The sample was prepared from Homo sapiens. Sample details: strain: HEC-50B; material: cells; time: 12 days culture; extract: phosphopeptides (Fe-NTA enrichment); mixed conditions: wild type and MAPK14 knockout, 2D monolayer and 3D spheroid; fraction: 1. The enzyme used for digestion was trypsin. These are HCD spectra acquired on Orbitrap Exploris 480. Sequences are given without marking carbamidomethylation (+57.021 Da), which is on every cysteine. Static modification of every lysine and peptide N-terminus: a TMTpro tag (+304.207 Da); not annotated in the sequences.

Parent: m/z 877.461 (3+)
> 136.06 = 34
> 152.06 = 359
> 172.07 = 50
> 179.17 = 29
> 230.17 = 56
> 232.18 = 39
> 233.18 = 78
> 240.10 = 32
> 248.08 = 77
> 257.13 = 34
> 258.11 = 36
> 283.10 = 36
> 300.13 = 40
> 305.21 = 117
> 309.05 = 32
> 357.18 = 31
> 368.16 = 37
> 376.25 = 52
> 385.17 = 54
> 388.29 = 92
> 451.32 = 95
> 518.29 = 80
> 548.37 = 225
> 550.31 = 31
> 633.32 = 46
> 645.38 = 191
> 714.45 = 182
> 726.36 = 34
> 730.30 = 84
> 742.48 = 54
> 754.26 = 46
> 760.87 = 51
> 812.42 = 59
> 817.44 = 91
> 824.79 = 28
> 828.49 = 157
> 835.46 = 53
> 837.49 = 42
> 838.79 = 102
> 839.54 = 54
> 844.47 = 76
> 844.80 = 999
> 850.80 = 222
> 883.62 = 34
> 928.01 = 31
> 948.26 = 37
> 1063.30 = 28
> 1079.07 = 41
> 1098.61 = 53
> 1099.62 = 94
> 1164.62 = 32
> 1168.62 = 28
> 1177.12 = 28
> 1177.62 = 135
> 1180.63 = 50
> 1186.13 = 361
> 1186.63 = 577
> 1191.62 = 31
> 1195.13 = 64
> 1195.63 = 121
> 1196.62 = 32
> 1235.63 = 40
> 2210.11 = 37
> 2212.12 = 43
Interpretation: ASTNSETNRGES[+79.9663]EKK (confidence 95%)
Mods: phosphorylation on S12
Formula: C87[13C]21H184N25[15N]6O41P
Calculated monoisotopic mass: 2629.3530 Da
Matched intensity: 24%
Source protein: Myelin basic protein (MBP, P02686)
Peak annotations:
451.32 → y1
883.62 → y2
376.25 → b1
633.32 → b9²⁺
726.36 → b11²⁺
928.01 → y11-H3PO4²⁺
1079.07 → y14-H3PO4²⁺
760.87 → b12-H3PO4²⁺
844.80 → precursor-H3PO4³⁺
305.21 → tag ion